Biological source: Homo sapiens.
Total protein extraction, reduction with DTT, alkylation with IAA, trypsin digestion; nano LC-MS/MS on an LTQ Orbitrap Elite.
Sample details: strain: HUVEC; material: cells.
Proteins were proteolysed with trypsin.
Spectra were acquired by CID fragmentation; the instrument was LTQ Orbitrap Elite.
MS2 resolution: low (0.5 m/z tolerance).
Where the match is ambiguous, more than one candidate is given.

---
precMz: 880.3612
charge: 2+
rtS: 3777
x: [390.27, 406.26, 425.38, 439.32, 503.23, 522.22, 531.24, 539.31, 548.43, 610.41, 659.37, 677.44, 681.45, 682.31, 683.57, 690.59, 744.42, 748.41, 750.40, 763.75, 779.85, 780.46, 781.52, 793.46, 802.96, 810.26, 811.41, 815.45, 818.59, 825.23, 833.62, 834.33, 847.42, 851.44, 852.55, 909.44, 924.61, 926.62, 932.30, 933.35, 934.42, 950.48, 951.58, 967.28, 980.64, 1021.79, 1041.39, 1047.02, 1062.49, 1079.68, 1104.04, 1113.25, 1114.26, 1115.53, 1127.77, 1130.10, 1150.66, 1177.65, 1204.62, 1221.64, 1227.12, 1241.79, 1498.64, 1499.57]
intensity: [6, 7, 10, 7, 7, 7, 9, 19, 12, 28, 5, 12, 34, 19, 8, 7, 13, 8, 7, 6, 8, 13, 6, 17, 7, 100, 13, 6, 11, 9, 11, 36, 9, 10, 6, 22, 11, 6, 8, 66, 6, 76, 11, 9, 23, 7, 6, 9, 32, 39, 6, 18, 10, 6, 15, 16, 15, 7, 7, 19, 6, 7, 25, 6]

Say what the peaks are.
425.38	y3
539.31	y4
610.41	y5
681.45	y6
810.26	y7
909.44	y8
980.64	y9
1127.77	y10
1241.79	y11
390.27	b3
780.46	b6
851.44	b7
950.48	b8
1079.68	b9
1150.66	b10
1221.64	b11
1498.64	b13
522.22	y4-NH3
793.46	y7-NH3
1062.49	b9-NH3
1204.62	b11-NH3
682.31	y6 iso1
781.52	b6 iso1
811.41	y7 iso1
852.55	b7 iso1
951.58	b8 iso1
1499.57	b13 iso1

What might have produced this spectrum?
EMEENFAVEAANYQD
Confidence: confident

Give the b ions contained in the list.
b3, b6, b7, b8, b9, b10, b11 and b13.

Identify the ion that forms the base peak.
m/z 810.26 = y7; the last 7 residues (EAANYQD), charge 1+.

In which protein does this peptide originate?
Vimentin (VIM, P08670), residues 346 to 360.

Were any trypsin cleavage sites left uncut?
None present.